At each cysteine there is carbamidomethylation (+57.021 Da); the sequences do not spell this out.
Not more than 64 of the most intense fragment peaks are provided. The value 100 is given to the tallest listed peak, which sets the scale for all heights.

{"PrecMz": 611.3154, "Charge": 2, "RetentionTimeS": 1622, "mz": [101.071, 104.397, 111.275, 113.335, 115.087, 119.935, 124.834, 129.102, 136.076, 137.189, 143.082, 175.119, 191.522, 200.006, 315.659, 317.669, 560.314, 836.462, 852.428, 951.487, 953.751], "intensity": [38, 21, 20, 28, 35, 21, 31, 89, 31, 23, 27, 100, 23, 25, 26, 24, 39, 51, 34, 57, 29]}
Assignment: AAQDYLQEKR, probability 0.99
PTMs: none
Elemental formula: C52H84N16O18
Precursor error: +1.1 ppm
Cleavages seen: 5 of 9
From protein: HEAT repeat-containing protein 5B (HEATR5B, Q9P2D3)
Species: Homo sapiens
Residues the ladder does not order: Y5-L6, Q7-K9
Assigned peaks:
immonium Q 101.07
a2 115.09
immonium Y 136.08
b2 143.08
y1 175.12
y4 560.31
y6 836.46
y7 951.49

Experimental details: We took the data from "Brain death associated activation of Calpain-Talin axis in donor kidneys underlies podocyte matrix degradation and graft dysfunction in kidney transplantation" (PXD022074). The specimen is from Homo sapiens. Experimental condition: run type: fraction series; material: kidney cortex biopsy, pooled; fraction: gel slice 05. The digest was prepared with trypsin. Mass spectrometer used: Q Exactive HF.